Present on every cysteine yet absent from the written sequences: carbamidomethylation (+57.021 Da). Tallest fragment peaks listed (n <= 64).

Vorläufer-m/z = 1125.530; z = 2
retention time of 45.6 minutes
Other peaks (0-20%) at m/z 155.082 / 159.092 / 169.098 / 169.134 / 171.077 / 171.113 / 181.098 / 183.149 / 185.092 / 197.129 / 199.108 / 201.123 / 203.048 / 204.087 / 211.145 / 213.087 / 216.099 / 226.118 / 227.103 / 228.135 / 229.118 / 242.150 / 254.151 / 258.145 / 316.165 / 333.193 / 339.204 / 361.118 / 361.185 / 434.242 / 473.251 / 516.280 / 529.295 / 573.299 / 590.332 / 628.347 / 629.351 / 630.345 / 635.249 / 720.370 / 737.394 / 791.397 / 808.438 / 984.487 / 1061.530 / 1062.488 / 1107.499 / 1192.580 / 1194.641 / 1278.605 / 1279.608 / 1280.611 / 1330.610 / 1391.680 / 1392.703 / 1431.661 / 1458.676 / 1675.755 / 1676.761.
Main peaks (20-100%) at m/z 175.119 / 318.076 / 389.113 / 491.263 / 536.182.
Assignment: ADIQM(+15.99)PFTCSVTYFGPSGQK
Conf.: strong
Modifications: oxidation on M5 | Share of listed intensity explained: 8% | Bond coverage: 6 of 19 | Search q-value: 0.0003 | Protein: CD166 antigen (ALCAM, A0ABI7X3W5) | Location: 212-231 | Organism: Felis catus | Residues the ladder does not order: A1-F7, C9-V11, T12-Y13, P16-K20
Marked peaks:
ion	m/z
y5	516.280
y6	573.299
y7	720.370
y9	984.487
y12	1330.610
y13	1431.661
y2-NH3	258.145

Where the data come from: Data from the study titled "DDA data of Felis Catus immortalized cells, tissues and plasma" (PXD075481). Sample: Felis catus. Experimental condition: material: brain tissue; health: healthy. The protease used was trypsin. The measurements used Q Exactive HF as the mass spectrometer and HCD for fragmentation.